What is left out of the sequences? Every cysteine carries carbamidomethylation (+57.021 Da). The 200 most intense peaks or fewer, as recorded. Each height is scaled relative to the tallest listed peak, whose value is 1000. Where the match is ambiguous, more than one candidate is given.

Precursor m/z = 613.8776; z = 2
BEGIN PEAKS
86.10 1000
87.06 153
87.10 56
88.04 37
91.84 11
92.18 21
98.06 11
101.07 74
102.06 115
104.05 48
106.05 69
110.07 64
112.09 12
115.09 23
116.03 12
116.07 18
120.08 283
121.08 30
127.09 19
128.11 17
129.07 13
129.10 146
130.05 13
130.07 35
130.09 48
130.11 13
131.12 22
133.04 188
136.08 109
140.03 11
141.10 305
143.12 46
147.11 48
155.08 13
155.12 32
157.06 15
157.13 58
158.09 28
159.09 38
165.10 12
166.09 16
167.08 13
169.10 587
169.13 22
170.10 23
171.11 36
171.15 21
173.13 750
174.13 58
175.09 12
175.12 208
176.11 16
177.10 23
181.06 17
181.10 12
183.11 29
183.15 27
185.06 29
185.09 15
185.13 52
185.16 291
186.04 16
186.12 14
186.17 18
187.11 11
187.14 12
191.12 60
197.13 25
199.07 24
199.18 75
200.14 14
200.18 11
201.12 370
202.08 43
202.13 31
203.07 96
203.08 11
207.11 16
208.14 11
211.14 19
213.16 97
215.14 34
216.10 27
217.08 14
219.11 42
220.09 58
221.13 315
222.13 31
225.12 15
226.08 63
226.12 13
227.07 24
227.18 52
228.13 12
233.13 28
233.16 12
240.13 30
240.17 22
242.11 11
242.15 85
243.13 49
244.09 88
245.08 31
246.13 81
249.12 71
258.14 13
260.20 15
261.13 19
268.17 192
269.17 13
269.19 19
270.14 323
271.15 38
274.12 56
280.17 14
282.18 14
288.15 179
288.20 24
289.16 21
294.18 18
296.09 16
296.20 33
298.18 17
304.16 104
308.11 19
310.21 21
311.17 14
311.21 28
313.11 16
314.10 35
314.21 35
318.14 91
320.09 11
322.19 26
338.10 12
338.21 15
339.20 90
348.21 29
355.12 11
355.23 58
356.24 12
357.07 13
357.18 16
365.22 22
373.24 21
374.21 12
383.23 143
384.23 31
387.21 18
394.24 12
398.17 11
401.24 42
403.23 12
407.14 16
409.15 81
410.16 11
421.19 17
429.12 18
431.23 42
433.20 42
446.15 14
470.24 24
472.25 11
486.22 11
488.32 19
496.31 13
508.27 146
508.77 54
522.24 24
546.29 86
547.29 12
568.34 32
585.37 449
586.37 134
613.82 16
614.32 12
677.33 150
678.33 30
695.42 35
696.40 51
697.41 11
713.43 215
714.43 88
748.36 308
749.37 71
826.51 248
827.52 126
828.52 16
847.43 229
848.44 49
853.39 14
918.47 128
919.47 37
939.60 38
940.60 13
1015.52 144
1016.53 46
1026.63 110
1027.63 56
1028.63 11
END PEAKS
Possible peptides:
- SLSIIQPSLLR 99%
Mods: none
Elemental formula: C55H99N15O16
Calculated monoisotopic mass: 1225.7394 Da
Error: +1.0 ppm
Protein match: Iron-containing alcohol dehydrogenase (VSAL_I1094, B6EJ51)
Annotation: y1+ +R (175.12) | y2+ +L (288.20) | y4+ +SL (488.32) | y5+ +P (585.37) | y6+ +Q (713.43) | y7+ +I (826.51) | y8+ +I (939.60) | y9+ +S (1026.63) | b2+ +SL (201.12) | b3+ +S (288.15) | b4+ +I (401.24) | y1-NH3+ (158.09) | y5-NH3+ (568.34) | y6-H2O+ (695.42) | y6-NH3+ (696.40) | y6-H2O++ (348.21) | b2-H2O+ (183.11) | b3-H2O+ (270.14) | b4-H2O+ (383.23) | b5-H2O+ (496.31) | a2+ (173.13) | a4+ (373.24) | int. PSL-H2O (280.17) | int. LSI-H2O (296.20) | int. PSL (298.18) | int. LSI (314.21) | int. IQP (339.20) | int. IIQ (355.23) | imm L/I (86.10) | imm Q (101.07) | imm R-NH3 (112.09) | imm L/I M+1 (87.10) | a2+ M+1 (174.13) | b2+ M+1 (202.13) | b3-H2O+ M+1 (271.15) | b3+ M+1 (289.16) | int. IIQ M+1 (356.24) | b4-H2O+ M+1 (384.23) | y5+ M+1 (586.37) | y6-NH3+ M+1 (697.41) | y6+ M+1 (714.43) | y7+ M+1 (827.52) | y7+ M+2 (828.52) | y8+ M+1 (940.60) | y9+ M+1 (1027.63) | y9+ M+2 (1028.63)
Apparently also in the isolation window: VLPAVAMLEER (2+, m/z 614.34): b2+ (213.16) | y2+ (304.16) | b3+ (310.21) | y3+ (433.20) | y4+ (546.29) | y5+ (677.33) | y6+ (748.36) | y7+ (847.43) | y8+ (918.47) | y9+ (1015.52)

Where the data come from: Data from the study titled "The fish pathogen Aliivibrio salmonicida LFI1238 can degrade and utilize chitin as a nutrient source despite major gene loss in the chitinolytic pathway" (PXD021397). Sample source (organism): Aliivibrio salmonicida LFI1238. Experimental condition: strain: LFI1238; medium: minimal medium with 1% beta-chitin as sole carbon source; time: mid-exponential phase. Proteins were subjected to digestion with trypsin. Fragmentation by HCD; spectra measured on Q Exactive.